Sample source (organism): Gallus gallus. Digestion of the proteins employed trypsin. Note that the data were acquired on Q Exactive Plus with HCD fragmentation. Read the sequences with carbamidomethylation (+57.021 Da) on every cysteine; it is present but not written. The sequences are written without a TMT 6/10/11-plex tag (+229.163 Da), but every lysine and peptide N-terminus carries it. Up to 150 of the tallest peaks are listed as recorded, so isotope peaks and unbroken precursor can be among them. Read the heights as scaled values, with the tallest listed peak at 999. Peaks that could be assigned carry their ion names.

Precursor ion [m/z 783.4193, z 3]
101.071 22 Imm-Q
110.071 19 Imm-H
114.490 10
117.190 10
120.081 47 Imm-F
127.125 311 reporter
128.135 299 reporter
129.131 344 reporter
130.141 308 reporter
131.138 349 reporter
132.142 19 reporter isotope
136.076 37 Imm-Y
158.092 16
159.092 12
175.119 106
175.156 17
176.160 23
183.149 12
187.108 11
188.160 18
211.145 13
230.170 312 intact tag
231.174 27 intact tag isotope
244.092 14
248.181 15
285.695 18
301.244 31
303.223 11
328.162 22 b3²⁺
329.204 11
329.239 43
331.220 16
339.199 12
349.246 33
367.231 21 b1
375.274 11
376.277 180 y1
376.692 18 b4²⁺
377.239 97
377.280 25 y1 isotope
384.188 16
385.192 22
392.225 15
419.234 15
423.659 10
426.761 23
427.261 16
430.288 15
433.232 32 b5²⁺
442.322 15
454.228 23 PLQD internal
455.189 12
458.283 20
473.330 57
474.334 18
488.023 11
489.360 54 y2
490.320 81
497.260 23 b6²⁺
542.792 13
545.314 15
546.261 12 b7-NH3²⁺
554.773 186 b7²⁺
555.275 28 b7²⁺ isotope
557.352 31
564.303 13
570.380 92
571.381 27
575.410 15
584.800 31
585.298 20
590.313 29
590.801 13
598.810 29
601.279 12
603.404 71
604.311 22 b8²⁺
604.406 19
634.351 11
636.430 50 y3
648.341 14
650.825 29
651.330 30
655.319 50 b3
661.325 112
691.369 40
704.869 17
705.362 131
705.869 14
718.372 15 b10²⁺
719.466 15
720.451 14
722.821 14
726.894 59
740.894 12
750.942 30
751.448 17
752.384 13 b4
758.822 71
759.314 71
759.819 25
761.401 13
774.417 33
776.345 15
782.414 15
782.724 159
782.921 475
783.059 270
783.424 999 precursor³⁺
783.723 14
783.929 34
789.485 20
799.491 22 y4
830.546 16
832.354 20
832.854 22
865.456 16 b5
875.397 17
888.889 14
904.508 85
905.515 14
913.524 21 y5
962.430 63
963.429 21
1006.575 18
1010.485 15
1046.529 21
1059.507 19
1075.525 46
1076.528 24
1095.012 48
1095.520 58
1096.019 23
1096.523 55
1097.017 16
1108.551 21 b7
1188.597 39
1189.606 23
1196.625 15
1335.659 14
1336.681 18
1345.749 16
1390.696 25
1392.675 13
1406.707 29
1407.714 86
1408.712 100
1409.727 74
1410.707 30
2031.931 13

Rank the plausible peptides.
HQCPLQDVVENYFLK, 99%

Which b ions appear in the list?
b1, b3, b4, b5, b6, b7, b8 and b10.

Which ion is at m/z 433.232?
m/z 433.232 is identified as b5²⁺, representing the first 5 residues (HQCPL), charge 2+.